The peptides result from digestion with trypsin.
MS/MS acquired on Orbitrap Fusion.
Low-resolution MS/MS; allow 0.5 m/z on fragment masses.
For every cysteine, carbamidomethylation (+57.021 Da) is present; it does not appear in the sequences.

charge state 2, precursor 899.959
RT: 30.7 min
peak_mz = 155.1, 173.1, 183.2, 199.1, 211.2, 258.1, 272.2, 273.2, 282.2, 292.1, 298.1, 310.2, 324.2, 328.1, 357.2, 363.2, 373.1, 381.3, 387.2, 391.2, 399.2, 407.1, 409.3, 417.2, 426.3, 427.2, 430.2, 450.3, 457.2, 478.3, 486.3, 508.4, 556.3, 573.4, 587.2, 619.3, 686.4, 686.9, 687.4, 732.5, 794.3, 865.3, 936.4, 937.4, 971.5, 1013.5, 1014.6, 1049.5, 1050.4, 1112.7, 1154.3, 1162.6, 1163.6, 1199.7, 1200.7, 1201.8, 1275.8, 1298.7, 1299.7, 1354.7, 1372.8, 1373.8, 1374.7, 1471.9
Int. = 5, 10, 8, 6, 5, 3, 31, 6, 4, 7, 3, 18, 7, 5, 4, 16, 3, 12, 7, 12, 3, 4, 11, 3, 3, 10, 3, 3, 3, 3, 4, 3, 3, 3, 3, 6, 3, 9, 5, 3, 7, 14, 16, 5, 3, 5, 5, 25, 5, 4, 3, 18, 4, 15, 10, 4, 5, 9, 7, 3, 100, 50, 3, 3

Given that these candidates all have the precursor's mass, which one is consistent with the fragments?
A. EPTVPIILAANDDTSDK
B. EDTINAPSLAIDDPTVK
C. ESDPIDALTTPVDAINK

A = EPTVPIILAANDDTSDK. The number of matched b and y ions is 12 for A, 4 for B and 1 for C.

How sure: 99%
Peaks accounted for:
- 199.1: a2
- 310.2: b3-H2O
- 328.1: b3
- 399.2: a4
- 409.3: b4-H2O
- 427.2: b4
- 450.3: y4
- 619.3: b6-H2O
- 686.9: y13^2
- 732.5: b7-H2O
- 794.3: y7
- 865.3: y8
- 936.4: y9
- 937.4: y9 isotope
- 1049.5: y10
- 1050.4: y10 isotope
- 1162.6: y11
- 1163.6: y11 isotope
- 1275.8: y12
- 1354.7: y13-H2O
- 1372.8: y13
- 1373.8: y13 isotope
- 1471.9: y14